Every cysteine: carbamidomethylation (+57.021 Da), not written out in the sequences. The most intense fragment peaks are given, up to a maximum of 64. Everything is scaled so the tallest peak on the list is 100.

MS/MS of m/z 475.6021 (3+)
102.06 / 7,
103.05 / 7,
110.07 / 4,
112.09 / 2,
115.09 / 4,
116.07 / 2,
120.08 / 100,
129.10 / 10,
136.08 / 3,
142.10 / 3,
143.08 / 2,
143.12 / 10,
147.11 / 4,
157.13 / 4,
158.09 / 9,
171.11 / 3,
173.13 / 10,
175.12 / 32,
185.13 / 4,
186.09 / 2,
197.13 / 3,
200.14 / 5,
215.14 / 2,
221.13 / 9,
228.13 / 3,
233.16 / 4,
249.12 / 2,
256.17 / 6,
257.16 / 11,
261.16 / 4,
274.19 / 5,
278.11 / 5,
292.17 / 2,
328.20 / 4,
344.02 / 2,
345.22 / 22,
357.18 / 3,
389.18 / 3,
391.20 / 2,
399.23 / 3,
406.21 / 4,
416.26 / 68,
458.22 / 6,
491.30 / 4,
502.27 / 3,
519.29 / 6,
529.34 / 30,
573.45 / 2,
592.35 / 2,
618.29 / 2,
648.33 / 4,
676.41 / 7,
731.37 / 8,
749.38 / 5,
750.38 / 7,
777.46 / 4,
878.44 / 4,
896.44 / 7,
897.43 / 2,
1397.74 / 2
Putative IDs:
- KYNIETFLAAVR | 99%
Elemental formula: C66H105N17O18
Mass error: +1.5 ppm
Matched intensity: 85%
Backbone bonds with an ion: 10 of 11
Protein: Dual-specificity RNA methyltransferase RlmN (rlmN, Q8XAA4)
Residues: 251-262
Organism: Escherichia coli
Residues whose order the peaks leave open: K1-Y2
Fragment ions:
y1: 175.12
y2: 274.19
y3: 345.22
y4: 416.26
y5: 529.34
y6: 676.41
y7: 777.46
b2: 292.17
b3: 406.21
b4: 519.29
b5: 648.33
b6: 749.38
b7: 896.44
y1-17: 158.09
y2-17: 257.16
y3-17: 328.20
y4-17: 399.23
b3-17: 389.18
b4-17: 502.27
b6-18: 731.37
b7-18: 878.44
a4: 491.30
internal AA-28: 115.09
internal AA: 143.08
internal AV-28: 143.12
internal LA-28: 157.13
internal AV: 171.11
internal LA: 185.13
internal NI-28: 200.14
internal TF-28: 221.13
internal NI: 228.13
internal FL-28: 233.16
internal TF: 249.12
internal LAA: 256.17
internal FL: 261.16
internal YN: 278.11
internal NIE: 357.18
internal YNI: 391.20
immonium E: 102.06
immonium R-17: 112.09
immonium F: 120.08
immonium Y: 136.08

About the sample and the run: Organism: Escherichia coli. Enzyme: trypsin. Acquisition: HCD on Q Exactive.